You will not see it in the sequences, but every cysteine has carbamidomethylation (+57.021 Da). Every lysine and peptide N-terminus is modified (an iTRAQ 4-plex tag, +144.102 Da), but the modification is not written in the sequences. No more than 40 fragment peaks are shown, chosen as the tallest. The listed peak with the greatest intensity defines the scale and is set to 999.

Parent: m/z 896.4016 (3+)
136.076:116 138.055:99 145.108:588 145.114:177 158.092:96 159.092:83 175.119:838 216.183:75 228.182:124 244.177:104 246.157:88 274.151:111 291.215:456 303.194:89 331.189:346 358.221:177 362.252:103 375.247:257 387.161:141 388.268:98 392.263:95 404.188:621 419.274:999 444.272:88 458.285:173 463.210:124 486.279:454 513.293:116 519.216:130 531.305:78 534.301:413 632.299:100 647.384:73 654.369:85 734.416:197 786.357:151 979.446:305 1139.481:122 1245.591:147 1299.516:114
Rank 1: WLSPDEEDKCCPSYLDNDR (almost certain)
Mods: only the fixed ones; Precursor error: -2.0 ppm; Cleavages seen: 11 of 18; Source protein: Sperm microtubule inner protein 6 (SPMIP6, Q2MH31); Position in protein: 88-106; Order not fixed by the main ion series: P4-D8, P12-Y14, N17-D18
Labelled peaks:
Y immonium	136.076
whole tag	145.108
y1-NH3	158.092
W immonium	159.092
y1	175.119
a1	303.194
b1	331.189
y3-NH3	387.161
y3	404.188
b2	444.272
b3-H2O	513.293
y4	519.216
b3	531.305
y5	632.299
y11++	786.357
y8	979.446
y9	1139.481
y10	1299.516

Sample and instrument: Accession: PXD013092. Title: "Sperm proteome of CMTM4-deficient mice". Organism(s): Mus musculus. Sample details: material: sperm; itraq mix: Cmtm4 knockout and wild type. The peptides come from proteins digested with trypsin. Acquired on Q Exactive.